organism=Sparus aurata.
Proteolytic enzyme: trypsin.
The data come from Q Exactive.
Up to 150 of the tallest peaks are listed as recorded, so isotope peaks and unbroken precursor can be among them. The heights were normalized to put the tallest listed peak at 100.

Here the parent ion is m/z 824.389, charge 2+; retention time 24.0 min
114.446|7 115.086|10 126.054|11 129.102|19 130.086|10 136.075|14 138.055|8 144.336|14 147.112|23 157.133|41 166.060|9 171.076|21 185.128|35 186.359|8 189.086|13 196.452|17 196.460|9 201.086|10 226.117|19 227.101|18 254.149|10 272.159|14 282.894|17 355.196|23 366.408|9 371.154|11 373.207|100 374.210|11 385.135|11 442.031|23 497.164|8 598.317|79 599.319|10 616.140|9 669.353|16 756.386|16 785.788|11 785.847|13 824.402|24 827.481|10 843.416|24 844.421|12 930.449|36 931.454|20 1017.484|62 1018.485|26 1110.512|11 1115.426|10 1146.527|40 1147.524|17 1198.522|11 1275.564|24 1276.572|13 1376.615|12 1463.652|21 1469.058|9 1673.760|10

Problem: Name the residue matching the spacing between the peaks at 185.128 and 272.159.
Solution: The distance between the peaks is 87.031, which fits the residue mass of serine (S), 87.032.

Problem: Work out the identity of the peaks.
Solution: y1 +K at 147.112; y5 at 598.317; y6 +A at 669.353; y7 +S at 756.386; y8 +S at 843.416; y9 +S at 930.449; y10 +S at 1017.484; y11 +E at 1146.527; y13 +TE at 1376.615; y14 +S at 1463.652; b2 +AL at 185.128; b3 +S at 272.159; b4 +T at 373.207; b13 at 1275.564; y1-H2O at 129.102; y1-NH3 at 130.086; b3-H2O at 254.149; b4-H2O at 355.196; a2 at 157.133; ST-H2O internal at 171.076; ST internal at 189.086; PQ internal at 226.117; PE internal at 227.101; b4 iso1 at 374.210; y5 iso1 at 599.319; y8 iso1 at 844.421; y9 iso1 at 931.454; y10 iso1 at 1018.485; y11 iso1 at 1147.524; b13 iso1 at 1276.572

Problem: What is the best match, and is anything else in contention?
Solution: ALSTEESSSSAPQPEK
How sure: 99%

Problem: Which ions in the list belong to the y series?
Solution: y1, y5, y6, y7, y8, y9, y10, y11, y13 and y14.

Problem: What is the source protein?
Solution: Transforming, acidic coiled-coil containing protein 1 (tacc1, A0A671TJ05), residues 517 to 532.